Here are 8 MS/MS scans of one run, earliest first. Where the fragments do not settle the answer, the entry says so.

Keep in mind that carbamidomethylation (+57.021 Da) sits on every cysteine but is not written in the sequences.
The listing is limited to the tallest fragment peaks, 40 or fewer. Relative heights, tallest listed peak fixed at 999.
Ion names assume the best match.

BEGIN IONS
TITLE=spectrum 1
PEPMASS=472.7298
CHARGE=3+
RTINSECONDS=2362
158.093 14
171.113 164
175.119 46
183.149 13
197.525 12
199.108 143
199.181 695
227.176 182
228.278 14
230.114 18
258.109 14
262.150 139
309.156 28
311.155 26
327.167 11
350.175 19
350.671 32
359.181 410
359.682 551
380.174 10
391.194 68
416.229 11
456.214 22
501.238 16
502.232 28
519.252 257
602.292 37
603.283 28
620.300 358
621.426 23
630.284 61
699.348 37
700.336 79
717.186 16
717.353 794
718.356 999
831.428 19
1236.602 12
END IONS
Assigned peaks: none
ID: none found
Measured neutral mass: 1415.168 Da

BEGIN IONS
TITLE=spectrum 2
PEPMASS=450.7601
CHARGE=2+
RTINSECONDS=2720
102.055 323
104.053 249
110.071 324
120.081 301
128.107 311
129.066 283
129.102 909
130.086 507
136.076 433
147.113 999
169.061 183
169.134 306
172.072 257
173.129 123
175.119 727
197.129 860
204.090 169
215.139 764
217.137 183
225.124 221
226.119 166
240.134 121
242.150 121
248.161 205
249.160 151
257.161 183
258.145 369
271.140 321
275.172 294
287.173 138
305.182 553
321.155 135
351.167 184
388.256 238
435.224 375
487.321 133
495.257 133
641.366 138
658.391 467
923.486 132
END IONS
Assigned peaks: 147.113 is y1 | 275.172 is y2 | 388.256 is y3 | 487.321 is y4 | 658.391 is y6 | 129.102 is y1-H2O | 130.086 is y1-NH3 | 257.161 is y2-H2O | 258.145 is y2-NH3 | 641.366 is y6-NH3 | 225.124 is b2-H2O | 495.257 is b5-H2O | 102.055 is a1 | 215.139 is a2 | 271.140 is int. GNV
ID: EIGNVIQK
Confidence: good, 95%
Close rivals: none close
PTMs: none
Molecular formula: C39H69N11O13
Measured neutral mass: 899.506 Da

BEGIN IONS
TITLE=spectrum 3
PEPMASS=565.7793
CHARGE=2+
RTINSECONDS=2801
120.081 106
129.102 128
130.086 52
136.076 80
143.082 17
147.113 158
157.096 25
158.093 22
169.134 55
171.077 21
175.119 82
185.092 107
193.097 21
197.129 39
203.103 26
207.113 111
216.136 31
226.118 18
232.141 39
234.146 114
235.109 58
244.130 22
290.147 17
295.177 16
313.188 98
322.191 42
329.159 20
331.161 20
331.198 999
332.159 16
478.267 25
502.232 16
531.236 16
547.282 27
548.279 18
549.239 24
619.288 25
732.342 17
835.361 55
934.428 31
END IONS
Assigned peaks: 175.119 is y1 | 619.288 is y5 | 835.361 is y7 | 934.428 is y8 | 197.129 is b2 | 158.093 is y1-NH3 | 169.134 is a2
ID: VPVTDSPMER
Confidence: fair, 75%
Close rivals: none close
Measured neutral mass: 1129.544 Da

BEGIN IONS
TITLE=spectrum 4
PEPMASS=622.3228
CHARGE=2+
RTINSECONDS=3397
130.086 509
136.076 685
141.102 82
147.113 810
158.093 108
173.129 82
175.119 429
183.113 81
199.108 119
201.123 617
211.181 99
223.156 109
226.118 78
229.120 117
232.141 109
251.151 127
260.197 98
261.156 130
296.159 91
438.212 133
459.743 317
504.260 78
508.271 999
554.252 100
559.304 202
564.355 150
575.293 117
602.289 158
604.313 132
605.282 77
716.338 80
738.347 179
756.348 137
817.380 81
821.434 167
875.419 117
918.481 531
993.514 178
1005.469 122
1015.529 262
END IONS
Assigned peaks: 147.113 is y1 | 260.197 is y2 | 821.434 is y7 | 918.481 is y8 | 459.743 is y8 2+ | 1015.529 is y9 | 508.271 is y9 2+ | 229.120 is b2 | 130.086 is y1-NH3 | 201.123 is a2 | 199.108 is int. PT | 296.159 is int. PPT
ID: DLPPTEETTIK
Confidence: fair, 75%
Close rivals: none close
Measured neutral mass: 1242.631 Da

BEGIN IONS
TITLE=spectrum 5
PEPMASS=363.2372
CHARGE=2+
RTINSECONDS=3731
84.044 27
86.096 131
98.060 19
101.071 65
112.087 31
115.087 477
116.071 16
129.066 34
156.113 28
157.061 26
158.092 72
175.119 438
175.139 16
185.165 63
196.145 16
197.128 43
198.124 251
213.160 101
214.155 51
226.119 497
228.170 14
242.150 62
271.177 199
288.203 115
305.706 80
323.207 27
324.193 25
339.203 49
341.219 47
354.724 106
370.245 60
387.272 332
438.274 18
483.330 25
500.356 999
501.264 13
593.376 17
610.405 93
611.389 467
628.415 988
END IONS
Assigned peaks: none
ID: no peptide assigned
Measured neutral mass: 724.460 Da

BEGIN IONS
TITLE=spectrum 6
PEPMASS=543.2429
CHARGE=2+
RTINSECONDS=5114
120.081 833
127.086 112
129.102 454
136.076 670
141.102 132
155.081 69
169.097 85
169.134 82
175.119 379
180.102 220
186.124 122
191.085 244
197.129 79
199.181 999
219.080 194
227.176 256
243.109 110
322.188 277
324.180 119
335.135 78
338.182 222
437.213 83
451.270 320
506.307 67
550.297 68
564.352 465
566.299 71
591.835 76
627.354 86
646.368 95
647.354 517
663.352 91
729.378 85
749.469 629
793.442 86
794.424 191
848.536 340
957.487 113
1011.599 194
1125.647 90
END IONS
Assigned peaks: none
ID: none found
Measured neutral mass: 1084.471 Da

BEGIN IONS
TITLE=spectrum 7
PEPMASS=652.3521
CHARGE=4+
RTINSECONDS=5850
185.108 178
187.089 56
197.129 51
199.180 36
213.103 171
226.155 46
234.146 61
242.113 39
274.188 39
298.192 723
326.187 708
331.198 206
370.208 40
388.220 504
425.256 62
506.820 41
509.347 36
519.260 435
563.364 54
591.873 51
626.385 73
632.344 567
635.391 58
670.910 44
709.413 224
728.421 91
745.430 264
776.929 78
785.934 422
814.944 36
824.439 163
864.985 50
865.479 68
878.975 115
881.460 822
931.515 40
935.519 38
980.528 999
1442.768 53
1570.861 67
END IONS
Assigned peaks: none
ID: unidentified
Measured neutral mass: 2605.379 Da

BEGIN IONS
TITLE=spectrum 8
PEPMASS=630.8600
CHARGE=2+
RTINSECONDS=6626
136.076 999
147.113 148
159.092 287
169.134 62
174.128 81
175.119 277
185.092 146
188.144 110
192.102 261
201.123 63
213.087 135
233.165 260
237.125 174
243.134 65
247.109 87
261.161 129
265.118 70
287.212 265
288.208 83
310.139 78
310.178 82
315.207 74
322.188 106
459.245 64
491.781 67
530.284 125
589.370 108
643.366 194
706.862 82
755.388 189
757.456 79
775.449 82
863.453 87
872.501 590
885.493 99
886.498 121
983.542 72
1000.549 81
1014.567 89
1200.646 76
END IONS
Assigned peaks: 175.119 is y1 | 288.208 is y2 | 589.370 is y5 | 775.449 is y6 | 872.501 is y7 | 1000.549 is y8 | 261.161 is b2 | 983.542 is y8-NH3 | 491.781 is y8-H2O 2+ | 233.165 is a2 | 159.092 is immonium W
ID: LFQPWSTLLR
Confidence: good, 95%
Close rivals: none close
PTMs: none
Molecular formula: C61H93N15O14
Measured neutral mass: 1259.705 Da
Probable second peptide in the scan: YTDPPDWQEILAHFR (3+, m/z 629.97): 265.118 is b2 | 322.188 is y2 | 459.245 is y3 | 530.284 is y4 | 643.366 is y5 | 885.493 is y7

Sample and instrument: The material is from Bombyx mori. Recorded for this sample: material: whole animal; time: egg, freshly laid (white); stage: egg. Digest: trypsin. Fragmentation was carried out by HCD, with Orbitrap Exploris 480 as the instrument.